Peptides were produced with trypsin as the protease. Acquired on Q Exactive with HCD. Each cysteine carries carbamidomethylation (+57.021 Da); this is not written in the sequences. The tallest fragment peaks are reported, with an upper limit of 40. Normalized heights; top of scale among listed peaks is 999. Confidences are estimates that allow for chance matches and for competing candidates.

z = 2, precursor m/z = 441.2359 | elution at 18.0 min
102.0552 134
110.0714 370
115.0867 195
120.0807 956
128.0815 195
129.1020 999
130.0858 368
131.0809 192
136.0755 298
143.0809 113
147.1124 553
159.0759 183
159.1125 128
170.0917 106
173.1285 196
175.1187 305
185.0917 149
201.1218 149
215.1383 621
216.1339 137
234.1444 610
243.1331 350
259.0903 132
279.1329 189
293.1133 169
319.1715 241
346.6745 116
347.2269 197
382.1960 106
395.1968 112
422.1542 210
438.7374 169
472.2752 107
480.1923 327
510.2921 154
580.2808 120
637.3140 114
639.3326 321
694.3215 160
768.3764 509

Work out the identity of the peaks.
y_1 +K at 147.11; y_2 +S at 234.14; y_3 +I at 347.23; y_4 +Y at 510.29; y_5 +E at 639.33; y_6 +E at 768.38; b_2 +IE at 243.13; y_1-H2O at 129.10; y_1-NH3 at 130.09; y_2-H2O at 216.13; a_2 at 215.14; int(EEY) at 422.15; immonium E at 102.06; immonium Y at 136.08

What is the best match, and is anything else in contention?
IEEYISK (confidence 95%)
Probable co-eluting peptide: HGGGGGGFGGGGFGSR [z=3] - y_1 at 175.12; y_3 at 319.17; b_7 at 480.19; y_6 at 580.28; y_8 at 694.32